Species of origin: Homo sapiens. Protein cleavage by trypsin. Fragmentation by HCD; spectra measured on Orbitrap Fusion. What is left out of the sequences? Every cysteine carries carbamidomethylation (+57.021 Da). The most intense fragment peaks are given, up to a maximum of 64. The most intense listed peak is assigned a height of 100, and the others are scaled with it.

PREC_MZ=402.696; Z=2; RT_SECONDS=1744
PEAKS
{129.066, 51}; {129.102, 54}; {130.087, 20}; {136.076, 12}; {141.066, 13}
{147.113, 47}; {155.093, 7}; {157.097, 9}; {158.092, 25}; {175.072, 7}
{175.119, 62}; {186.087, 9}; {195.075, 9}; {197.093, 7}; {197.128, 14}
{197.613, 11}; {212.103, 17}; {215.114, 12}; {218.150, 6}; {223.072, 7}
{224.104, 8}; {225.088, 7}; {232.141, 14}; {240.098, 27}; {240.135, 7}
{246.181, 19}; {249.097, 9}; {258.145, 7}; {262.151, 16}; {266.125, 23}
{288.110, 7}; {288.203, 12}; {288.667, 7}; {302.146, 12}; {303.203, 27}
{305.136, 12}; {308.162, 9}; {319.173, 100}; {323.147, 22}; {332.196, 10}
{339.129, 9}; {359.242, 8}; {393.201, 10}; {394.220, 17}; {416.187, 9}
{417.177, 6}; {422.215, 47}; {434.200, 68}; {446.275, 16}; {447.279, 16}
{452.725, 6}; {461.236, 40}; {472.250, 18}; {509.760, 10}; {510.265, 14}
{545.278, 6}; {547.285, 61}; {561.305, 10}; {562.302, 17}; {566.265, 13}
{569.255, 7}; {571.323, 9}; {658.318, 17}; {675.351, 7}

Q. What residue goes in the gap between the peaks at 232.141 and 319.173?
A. The distance between the peaks is 87.032, which fits the residue mass of serine (S), 87.032.

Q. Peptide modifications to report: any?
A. No reportable modification.

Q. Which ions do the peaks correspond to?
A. {"y(1)": 175.119, "y(2)": 232.141, "y(3)": 319.173, "y(4)": 434.200, "y(5)": 547.285, "y(1)-NH3": 158.092, "y(2)-NH3": 215.114, "y(3)-NH3": 302.146, "y(4)-H2O": 416.187, "y(4)-NH3": 417.177, "y(6)-NH3": 658.318, "b(2)-H2O": 240.098}

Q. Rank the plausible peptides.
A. EQLDSGR [0.99]

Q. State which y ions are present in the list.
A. y1, y2, y3, y4 and y5.

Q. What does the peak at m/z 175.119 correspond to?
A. The ion at m/z 175.119 is y(1), corresponding to the last residue (R), charge 1+.

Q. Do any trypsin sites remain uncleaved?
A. There are none.

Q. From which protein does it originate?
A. Peptidyl-prolyl cis-trans isomerase-like 4 (PPIL4, Q8WUA2), residues 184 to 190.